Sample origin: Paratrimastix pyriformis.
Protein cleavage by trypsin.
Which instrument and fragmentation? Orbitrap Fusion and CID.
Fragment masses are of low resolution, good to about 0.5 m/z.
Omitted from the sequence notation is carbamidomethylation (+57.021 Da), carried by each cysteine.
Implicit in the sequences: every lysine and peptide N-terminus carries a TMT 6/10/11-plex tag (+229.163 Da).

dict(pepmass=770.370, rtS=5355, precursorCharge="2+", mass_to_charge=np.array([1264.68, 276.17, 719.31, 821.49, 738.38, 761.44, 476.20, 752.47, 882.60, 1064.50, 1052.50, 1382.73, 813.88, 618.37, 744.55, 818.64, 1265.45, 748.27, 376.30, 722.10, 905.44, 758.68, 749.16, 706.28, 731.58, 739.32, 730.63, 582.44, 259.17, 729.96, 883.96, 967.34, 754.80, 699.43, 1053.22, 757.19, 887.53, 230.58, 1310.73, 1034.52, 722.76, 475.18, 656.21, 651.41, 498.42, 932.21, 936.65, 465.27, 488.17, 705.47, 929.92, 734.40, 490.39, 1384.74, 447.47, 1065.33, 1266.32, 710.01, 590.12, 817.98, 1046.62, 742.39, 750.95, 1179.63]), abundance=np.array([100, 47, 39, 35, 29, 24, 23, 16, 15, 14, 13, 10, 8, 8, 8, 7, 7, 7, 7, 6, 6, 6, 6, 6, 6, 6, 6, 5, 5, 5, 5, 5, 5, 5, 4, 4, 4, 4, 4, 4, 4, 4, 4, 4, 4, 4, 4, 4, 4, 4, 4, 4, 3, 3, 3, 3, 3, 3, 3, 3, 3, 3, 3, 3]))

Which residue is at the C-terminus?
R (arginine).

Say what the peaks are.
ion	m/z
y2-17	259.17
y2	276.17
b2	476.20
y4	488.17
y5-17	618.37
b4	719.31
parent-18^2	761.44
y7	821.49
b6-18	887.53
b6	905.44
b7-18	1034.52
b7	1052.50
y9	1064.50
y9 iso1	1065.33
y10	1179.63
b9	1264.68

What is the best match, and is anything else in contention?
1. MDQDVSFPDTR	0.99

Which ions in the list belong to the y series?
y2, y4, y7, y9 and y10.

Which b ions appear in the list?
b2, b4, b6, b7 and b9.

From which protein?
Alpha-soluble NSF attachment protein (PAPYR_4886, A0ABQ8UKZ0), residues 218 to 228.